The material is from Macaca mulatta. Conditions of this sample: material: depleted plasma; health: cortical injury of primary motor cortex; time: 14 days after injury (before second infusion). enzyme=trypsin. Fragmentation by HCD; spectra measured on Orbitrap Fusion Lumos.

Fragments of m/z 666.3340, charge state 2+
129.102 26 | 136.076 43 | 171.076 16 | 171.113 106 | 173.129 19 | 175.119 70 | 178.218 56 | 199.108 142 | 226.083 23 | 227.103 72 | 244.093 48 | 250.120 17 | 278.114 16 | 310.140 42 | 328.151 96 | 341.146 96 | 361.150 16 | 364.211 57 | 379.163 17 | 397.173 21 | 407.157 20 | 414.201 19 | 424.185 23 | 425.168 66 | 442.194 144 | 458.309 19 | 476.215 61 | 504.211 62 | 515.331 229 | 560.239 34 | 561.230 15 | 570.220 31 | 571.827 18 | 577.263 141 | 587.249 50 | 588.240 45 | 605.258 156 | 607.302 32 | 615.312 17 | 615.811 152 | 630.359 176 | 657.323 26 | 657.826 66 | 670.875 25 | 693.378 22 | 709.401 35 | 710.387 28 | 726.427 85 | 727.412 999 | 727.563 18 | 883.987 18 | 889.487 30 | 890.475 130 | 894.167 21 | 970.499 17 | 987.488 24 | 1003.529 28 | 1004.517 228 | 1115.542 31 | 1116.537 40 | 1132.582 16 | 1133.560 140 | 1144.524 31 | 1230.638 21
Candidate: TPENYPN(deam)GGLIR (high)
Calculated monoisotopic mass: 1330.6517 Da; Precursor error: +1.3 ppm; Explained intensity: 83%; Bond coverage: 9 of 11; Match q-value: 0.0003; Measured neutral mass: 1330.653 Da
Fragment annotation: 175.119 -> y1+ +R, 458.309 -> y4+ +GLI, 515.331 -> y5+ +G, 630.359 -> y6+ +N(deam), 727.412 -> y7+ +P, 364.211 -> y7++, 890.475 -> y8+ +Y, 1004.517 -> y9+ +N, 1133.560 -> y10+ +E, 615.811 -> y11++ +P, 199.108 -> b2+ +TP, 328.151 -> b3+ +E, 442.194 -> b4+ +N, 605.258 -> b5+ +Y, 710.387 -> y7-NH3+, 987.488 -> y9-NH3+, 1115.542 -> y10-H2O+, 1116.537 -> y10-NH3+, 607.302 -> y11-NH3++, 310.140 -> b3-H2O+, 424.185 -> b4-H2O+, 425.168 -> b4-NH3+, 587.249 -> b5-H2O+, 171.113 -> a2+, 414.201 -> a4+, 577.263 -> a5+, 657.323 -> precursor-H2O++, 657.826 -> precursor-NH3++, 226.083 -> int. EN-H2O, 227.103 -> int. PE, 244.093 -> int. EN, 250.120 -> int. NY-CO, 278.114 -> int. NY, 341.146 -> int. PEN, 407.157 -> int. ENY, 504.211 -> int. PENY, 136.076 -> imm Y